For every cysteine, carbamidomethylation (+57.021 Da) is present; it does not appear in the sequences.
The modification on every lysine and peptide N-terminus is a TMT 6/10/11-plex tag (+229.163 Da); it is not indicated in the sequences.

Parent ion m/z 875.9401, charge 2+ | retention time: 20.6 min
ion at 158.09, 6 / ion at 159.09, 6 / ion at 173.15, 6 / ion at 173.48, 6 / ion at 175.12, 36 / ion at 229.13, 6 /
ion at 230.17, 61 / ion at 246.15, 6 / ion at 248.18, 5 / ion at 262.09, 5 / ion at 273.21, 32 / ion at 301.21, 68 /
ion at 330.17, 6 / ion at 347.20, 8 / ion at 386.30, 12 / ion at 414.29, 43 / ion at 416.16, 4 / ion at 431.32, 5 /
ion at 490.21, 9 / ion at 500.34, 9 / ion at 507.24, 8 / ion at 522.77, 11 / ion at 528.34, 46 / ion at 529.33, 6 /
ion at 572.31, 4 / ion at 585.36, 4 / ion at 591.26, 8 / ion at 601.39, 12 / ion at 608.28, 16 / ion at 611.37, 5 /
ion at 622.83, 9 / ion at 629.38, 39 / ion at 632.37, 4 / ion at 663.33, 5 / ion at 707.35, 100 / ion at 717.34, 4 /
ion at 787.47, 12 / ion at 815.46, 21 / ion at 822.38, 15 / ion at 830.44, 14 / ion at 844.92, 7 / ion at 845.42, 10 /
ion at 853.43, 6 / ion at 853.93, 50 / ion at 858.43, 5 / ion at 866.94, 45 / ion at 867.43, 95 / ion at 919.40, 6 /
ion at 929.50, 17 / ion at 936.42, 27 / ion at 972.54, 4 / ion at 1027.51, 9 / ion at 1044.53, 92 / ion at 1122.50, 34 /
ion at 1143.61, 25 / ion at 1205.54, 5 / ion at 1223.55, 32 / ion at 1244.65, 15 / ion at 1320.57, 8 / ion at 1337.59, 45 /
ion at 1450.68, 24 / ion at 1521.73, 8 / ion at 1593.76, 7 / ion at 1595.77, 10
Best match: ALNTWNDVTCTAR (confidence 0.99)
Mods: only the fixed ones; Formula: C71[13C]4H120N21[15N]O24S; Bonds covered: 12 of 12; Residues the ladder does not order: none
Assignments:
y6: 707.35
prec-NH3++: 867.43
b7: 1044.53
b1: 301.21
cleaved tag: 230.17
b3: 528.34
y11: 1337.59
prec-H2O++: 866.94
b2: 414.29
b4: 629.38
y1: 175.12
y9: 1122.50
y10: 1223.55
a1: 273.21
y8: 936.42
b8: 1143.61
y12: 1450.68
b5: 815.46
b6: 929.50
y5: 608.28
y7: 822.38
b9: 1244.65
a2: 386.30
a4: 601.39
a5: 787.47
b7-NH3: 1027.51
a3: 500.34
y4-NH3: 490.21
y11-NH3: 1320.57
y5-NH3: 591.26
y3: 347.20
y4: 507.24
y3-NH3: 330.17
y2: 246.15
imm W: 159.09
y2-NH3: 229.13
y1-NH3: 158.09
y8-NH3: 919.40
int(TC): 262.09
y10-H2O: 1205.54
b4-H2O: 611.37

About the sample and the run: Taxon: Chlamydomonas reinhardtii. The sample: material: extracellular vesicles from culture medium. The protein sample was treated with trypsin for digestion. Measured on Orbitrap Fusion (HCD).